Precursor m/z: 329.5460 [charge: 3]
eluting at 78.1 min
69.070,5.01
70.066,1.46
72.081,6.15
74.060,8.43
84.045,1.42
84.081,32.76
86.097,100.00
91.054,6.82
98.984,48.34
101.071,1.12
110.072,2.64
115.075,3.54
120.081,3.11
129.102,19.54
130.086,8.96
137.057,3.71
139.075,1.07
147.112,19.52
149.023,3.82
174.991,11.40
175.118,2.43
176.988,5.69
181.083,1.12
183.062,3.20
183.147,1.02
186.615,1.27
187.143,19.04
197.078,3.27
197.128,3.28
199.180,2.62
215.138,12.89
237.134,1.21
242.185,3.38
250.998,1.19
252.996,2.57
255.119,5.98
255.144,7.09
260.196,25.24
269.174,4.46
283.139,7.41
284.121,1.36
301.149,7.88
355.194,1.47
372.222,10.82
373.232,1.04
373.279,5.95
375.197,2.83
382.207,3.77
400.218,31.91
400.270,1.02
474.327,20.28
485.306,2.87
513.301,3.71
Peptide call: KGDVITILK (near certain, 99%)
Theoretical neutral mass: 985.6172 Da
Mass error: -1.0 ppm
Share of listed intensity explained: 71%
Backbone bonds with an ion: 6 of 8
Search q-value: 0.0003
Order not shown by the fragments: K1-D3
Fragment assignments:
- y1, 147.112
- y1²⁺, 74.060
- y2, 260.196
- y3, 373.279
- y3²⁺, 187.143
- y4, 474.327
- b3, 301.149
- b4, 400.218
- b5, 513.301
- y1-H2O, 129.102
- y1-NH3, 130.086
- y2-H2O, 242.185
- b3-H2O, 283.139
- b3-NH3, 284.121
- b4-H2O, 382.207
- a4, 372.222
- a5, 485.306
- int IT-H2O, 197.128
- int IT, 215.138
- imm V, 72.081
- imm K-NH3, 84.081
- imm L/I, 86.097

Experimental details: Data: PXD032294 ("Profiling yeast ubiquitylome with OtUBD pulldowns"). Derived from Saccharomyces cerevisiae. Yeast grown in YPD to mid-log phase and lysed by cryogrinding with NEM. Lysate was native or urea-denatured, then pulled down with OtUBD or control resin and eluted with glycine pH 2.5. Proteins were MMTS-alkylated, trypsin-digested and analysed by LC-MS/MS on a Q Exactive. The sample: material: whole cell lysate, affinity pulldown eluate; medium: YPD; time: mid-exponential phase. Proteins were digested with trypsin. The measurements were made on Q Exactive.